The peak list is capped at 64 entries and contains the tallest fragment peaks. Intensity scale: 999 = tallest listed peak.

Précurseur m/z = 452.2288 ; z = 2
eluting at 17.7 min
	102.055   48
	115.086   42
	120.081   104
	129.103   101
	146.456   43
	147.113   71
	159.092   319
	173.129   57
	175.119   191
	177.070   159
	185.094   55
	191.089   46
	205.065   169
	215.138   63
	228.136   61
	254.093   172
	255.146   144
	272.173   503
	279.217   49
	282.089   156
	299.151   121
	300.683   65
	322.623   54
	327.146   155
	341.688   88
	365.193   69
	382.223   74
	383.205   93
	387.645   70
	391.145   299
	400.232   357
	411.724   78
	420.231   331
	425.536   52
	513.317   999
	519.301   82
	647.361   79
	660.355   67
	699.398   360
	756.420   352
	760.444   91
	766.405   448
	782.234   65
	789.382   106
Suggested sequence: M[+15.9949]GWIQPR (almost certain)
Modifications: oxidation on M1
Calculated mass: 902.4433 Da
Mass error: -0.2 ppm
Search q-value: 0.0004
Organism: Homo sapiens
Residues the ladder does not order: none
Fragment ions:
- 159.092: imm. W
- 175.119: y1
- 177.070: a2
- 205.065: b2
- 255.146: y2-NH3
- 272.173: y2
- 327.146: b3-CH4SO
- 341.688: y5-NH3 2+
- 382.223: y3-H2O
- 383.205: y3-NH3
- 391.145: b3
- 400.232: y3
- 420.231: p-CH4SO 2+
- 513.317: y4
- 699.398: y5
- 756.420: y6

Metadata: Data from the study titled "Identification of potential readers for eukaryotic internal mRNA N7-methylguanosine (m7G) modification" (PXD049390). organism=Homo sapiens. Experimental condition: strain: HepG2; material: cell lysate; extract: biotinylated RNA probe streptavidin pull-down; fraction: gel band 03. Proteins were digested with trypsin. The mass spectrometer used for acquisition was Orbitrap Fusion Lumos.